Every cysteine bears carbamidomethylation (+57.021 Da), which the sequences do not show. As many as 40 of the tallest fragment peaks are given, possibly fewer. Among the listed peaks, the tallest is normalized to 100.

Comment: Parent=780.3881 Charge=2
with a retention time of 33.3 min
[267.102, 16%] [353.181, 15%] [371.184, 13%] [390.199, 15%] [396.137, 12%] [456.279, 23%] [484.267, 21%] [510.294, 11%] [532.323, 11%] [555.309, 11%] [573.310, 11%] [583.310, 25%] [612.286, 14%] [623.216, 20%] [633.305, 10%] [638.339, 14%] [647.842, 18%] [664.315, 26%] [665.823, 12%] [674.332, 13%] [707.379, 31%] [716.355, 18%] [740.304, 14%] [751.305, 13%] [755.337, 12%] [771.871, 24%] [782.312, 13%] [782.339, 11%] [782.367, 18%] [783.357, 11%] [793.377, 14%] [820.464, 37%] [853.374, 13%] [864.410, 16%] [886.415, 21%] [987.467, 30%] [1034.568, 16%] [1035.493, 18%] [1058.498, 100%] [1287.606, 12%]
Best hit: EHEMNVLYGIAQR (weak, 60%)
Precursor neutral mass: 1558.762 Da
Fragment annotation: b5-H2O = 623.216, y11-H2O²⁺ = 638.339, y6 = 707.379, b6 = 740.304, precursor-NH3²⁺ = 771.871, y7 = 820.464, b7 = 853.374

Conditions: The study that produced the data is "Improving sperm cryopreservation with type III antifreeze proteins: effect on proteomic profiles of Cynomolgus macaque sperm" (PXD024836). The sample: organism: Macaca fascicularis; material: sperm. The protease used was trypsin. Spectrometer: timsTOF Pro.